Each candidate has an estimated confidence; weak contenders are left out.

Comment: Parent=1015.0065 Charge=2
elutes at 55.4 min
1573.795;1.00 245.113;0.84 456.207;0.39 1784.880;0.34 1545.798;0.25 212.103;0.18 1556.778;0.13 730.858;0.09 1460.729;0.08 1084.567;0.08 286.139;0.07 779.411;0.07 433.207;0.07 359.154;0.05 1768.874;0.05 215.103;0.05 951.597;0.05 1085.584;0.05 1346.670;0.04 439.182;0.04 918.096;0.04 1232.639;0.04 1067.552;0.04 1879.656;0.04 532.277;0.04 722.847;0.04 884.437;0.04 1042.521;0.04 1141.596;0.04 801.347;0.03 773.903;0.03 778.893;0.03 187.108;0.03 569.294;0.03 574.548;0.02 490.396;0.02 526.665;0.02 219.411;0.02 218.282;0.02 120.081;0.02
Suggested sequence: DVAFVKHSTVFDNLPNPE (confidence 99%)
PTMs: none
Formula: C92H137N23O29
Error: +1.6 ppm
Share of listed intensity explained: 88%
Cleavages seen: 10 of 17
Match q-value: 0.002
Source protein: Serotransferrin (TF, Q29443)
Location: 224-241
Precursor neutral mass: 2027.998 Da
Residues the ladder does not order: D1-V2, K6-V10, F11-D12, P17-E18
Peak identities: 120.081 (imm. F), 187.108 (a2), 212.103 (int. PN), 215.103 (b2), 245.113 (y2), 286.139 (b3), 359.154 (y3), 433.207 (b4), 439.182 (y4-NH3), 456.207 (y4), 532.277 (b5), 569.294 (y5), 730.858 (b13^2+), 778.893 (b14-NH3^2+), 779.411 (b7-H2O), 884.437 (b16-NH3^2+), 1067.552 (b10-NH3), 1084.567 (b10), 1346.670 (b12), 1460.729 (b13), 1545.798 (a14), 1556.778 (b14-NH3), 1573.795 (b14), 1784.880 (b16)

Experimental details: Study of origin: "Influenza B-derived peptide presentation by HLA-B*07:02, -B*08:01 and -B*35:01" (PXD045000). Sample species: Homo sapiens. Experimental condition: strain: C1R.B*07:02; material: B-lymphoblastoid cells; genotype: transfected with HLA-B*07:02; treatment: uninfected; extract: HLA class I peptides immunopurified with W6/32 antibody; fraction: pool 2. A protease was not used on the sample before the peptides were measured. Tandem mass spectra were obtained on Q Exactive.